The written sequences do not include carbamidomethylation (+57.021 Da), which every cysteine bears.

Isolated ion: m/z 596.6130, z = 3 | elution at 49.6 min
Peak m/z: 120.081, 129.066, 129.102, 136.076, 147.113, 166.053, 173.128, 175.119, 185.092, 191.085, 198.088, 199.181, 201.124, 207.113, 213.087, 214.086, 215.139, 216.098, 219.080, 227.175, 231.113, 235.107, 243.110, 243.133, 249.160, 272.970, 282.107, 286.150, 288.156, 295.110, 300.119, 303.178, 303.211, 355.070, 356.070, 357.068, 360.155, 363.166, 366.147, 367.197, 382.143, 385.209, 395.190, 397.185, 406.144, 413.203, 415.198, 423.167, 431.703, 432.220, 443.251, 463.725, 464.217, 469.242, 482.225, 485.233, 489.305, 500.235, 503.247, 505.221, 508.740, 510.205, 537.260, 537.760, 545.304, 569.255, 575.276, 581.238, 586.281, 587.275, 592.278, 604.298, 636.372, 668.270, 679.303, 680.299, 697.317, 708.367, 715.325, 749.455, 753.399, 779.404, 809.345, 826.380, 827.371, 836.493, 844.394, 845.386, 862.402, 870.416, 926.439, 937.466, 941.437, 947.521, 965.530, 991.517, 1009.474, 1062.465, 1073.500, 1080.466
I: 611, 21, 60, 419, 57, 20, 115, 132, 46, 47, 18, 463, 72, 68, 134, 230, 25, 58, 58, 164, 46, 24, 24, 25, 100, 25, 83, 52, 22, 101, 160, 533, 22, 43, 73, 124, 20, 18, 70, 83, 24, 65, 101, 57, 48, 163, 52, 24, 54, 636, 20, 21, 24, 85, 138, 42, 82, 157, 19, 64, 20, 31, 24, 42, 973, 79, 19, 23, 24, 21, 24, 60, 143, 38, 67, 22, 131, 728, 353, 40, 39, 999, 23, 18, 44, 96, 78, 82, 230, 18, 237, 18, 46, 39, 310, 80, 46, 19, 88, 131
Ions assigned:
120.081	F immonium
136.076	Y immonium
173.128	int SL-CO
175.119	y1
185.092	a2
191.085	int M[Oxidation]A-CO
198.088	int SQ-H2O
201.124	int SL
207.113	int AY-CO
213.087	b2
215.139	int IE-CO
216.098	int SQ
219.080	int M[Oxidation]A
235.107	int AY
243.133	int IE
282.107	b3-H2O
286.150	y2-NH3
288.156	int SLS
295.110	int FM[Oxidation]
300.119	b3
303.178	y2
363.166	int SQF
366.147	int FM[Oxidation]A
382.143	int M[Oxidation]AY
385.209	a4
395.190	b4-H2O
413.203	b4
415.198	y3-NH3
423.167	int QFM[Oxidation]
432.220	y3
463.725	y7++
482.225	b5-H2O
500.235	b5
510.205	int SQFM[Oxidation]
537.260	y8++
545.304	y4
569.255	b6-H2O
592.278	y9-H2O++
697.317	b7-H2O
708.367	y5
715.325	b7
779.404	y6
926.439	y7
1062.465	b10-H2O
1073.500	y8
1080.466	b10
Interpretation: PDSLSSQFM[Oxidation]AYIEQR
Confidence: near certain
PTMs: oxidation on M9 | Monoisotopic mass: 1786.8196 Da | Error: -1.4 ppm | Bond coverage: 12 of 14 | From protein: DISP complex protein LRCH3 (LRCH3, Q96II8) | Order not shown by the fragments: P1-D2, S6-Q7

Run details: The sample under study is from Homo sapiens. Fragmentation mode: HCD.